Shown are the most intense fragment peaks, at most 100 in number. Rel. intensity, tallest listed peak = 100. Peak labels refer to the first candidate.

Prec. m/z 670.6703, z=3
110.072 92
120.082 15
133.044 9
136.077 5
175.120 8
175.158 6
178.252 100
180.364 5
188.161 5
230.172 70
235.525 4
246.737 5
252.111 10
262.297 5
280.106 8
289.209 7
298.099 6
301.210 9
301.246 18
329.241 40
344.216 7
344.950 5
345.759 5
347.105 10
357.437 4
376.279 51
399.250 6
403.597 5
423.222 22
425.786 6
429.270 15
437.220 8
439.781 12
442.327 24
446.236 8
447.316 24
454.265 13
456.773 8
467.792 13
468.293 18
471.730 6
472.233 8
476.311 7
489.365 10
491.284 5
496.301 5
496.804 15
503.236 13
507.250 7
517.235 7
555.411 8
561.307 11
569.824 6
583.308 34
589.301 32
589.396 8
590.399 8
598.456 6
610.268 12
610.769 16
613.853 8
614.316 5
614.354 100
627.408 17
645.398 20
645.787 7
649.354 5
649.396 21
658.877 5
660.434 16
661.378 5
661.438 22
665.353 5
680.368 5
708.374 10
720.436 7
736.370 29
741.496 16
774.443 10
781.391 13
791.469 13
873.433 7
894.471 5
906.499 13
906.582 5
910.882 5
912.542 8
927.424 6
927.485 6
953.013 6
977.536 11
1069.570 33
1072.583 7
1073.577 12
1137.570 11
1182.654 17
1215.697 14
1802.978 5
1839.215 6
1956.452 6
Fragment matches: 110.07 = Imm-H, 120.08 = Imm-F, 133.04 = Imm-C(cam), 230.17 = whole tag, 301.21 = b1, 347.11 = int(C(+57.02)AD), 376.28 = y1, 429.27 = b2, 437.22 = b5^2+, 489.37 = y2, 517.24 = b6^2+, 561.31 = a3, 589.30 = b3, 610.27 = b8^2+, 610.77 = b8^2+ iso1, 645.79 = b9^2+, 649.40 = y3, 708.37 = a4, 720.44 = y4, 736.37 = b4, 774.44 = y5-NH3, 791.47 = y5, 873.43 = b5, 906.50 = y6, 977.54 = y7, 1137.57 = y8
Best hit: (+229.16)-AQC(+57.02)FHC(+57.02)ADAAC(+57.02)LK(+229.16) [0.99]
Elemental formula: C79[13C]8H138N22[15N]2O24S3
Mass error: +10.1 ppm
Intensity explained: 35%
Bond coverage: 12 of 12
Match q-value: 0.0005
Protein match: 4Fe-4S ferredoxin iron-sulfur binding domain protein (Dhaf_4270, B8FUK5)
Taxon: Desulfitobacterium hafniense
Residues the ladder does not order: none

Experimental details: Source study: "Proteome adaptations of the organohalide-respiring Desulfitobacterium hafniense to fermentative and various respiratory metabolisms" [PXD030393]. Species sampled: Desulfitobacterium hafniense DCB-2. Sample conditions: strain: DCB-2; material: cells; extract: OFF-Gel peptide fraction; fraction: 09. Digestion of the proteins employed trypsin. MS2 spectra: HCD, acquired on Orbitrap Fusion Lumos.